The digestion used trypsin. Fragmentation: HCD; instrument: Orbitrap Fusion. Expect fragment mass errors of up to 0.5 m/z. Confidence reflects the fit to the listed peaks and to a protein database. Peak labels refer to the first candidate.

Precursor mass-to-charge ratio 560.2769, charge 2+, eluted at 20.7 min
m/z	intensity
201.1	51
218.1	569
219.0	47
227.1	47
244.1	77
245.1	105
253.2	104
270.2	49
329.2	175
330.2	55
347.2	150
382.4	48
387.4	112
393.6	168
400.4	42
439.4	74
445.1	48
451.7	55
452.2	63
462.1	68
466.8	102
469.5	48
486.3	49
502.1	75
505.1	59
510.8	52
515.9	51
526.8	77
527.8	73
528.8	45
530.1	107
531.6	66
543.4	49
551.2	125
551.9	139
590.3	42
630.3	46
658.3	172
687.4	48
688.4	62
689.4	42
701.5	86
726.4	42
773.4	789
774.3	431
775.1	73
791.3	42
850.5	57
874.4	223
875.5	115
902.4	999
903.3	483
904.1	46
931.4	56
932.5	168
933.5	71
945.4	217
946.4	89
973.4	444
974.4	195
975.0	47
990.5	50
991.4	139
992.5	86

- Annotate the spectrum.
  218.1 = y2 +AK, 347.2 = y3 +E, 590.3 = y5 +QD, 850.5 = y7 +EM, 270.2 = b2 +LR, 530.1 = b4 +EM, 658.3 = b5 +Q, 773.4 = b6 +D, 387.4 = b6 2+, 902.4 = b7 +E, 973.4 = b8 +A, 201.1 = y2-NH3, 329.2 = y3-H2O, 445.1 = y4-NH3, 253.2 = b2-NH3, 630.3 = a5, 874.4 = a7, 945.4 = a8, 551.2 = precursor-H2O 2+, 774.3 = b6 isotope, 903.3 = b7 isotope, 974.4 = b8 isotope

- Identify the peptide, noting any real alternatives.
  LREMQDEAK
Confidence in the match: high, 99%

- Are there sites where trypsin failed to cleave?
  It contains 1, located after R2.